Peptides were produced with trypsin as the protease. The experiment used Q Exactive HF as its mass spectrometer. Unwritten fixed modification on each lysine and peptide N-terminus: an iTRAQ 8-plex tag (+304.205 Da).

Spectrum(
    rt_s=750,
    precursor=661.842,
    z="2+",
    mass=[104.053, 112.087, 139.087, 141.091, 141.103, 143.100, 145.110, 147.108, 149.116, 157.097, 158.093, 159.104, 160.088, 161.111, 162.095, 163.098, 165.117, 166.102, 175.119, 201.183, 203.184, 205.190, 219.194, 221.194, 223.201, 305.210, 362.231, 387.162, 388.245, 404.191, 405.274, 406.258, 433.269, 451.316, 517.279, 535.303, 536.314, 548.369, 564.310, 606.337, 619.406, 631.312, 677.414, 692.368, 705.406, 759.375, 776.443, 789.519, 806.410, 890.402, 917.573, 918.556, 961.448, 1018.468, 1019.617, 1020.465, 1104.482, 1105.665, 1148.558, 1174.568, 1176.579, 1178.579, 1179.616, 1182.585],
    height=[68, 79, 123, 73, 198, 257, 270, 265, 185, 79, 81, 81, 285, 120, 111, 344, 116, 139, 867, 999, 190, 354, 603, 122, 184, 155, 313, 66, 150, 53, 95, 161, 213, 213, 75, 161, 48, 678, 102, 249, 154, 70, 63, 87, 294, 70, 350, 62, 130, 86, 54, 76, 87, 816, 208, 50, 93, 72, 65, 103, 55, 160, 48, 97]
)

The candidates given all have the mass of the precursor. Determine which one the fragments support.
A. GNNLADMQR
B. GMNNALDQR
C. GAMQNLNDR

GAMQNLNDR (C).

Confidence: very strong
Interpreted peaks:
- y1, 175.119
- b1, 362.231
- b2, 433.269
- cleaved tag, 305.210
- b5, 806.410
- b3, 564.310
- a2, 405.274
- b4, 692.368
- y8, 961.448
- y7, 890.402
- y1-17, 158.093
- immonium R-17, 112.087
- y4, 517.279
- y6, 759.375
- y5, 631.312
- immonium M, 104.053
- y3-17, 387.162
- b8, 1148.558
- y3, 404.191
- a3, 536.314
Further peaks fit a co-eluting peptide: TEAVAPK, charge 2, m/z 662.41; its peaks: y1 451.316, b2 535.303, y2 548.369, b3 606.337, y3 619.406, b4 705.406, b5 776.443, y6 918.556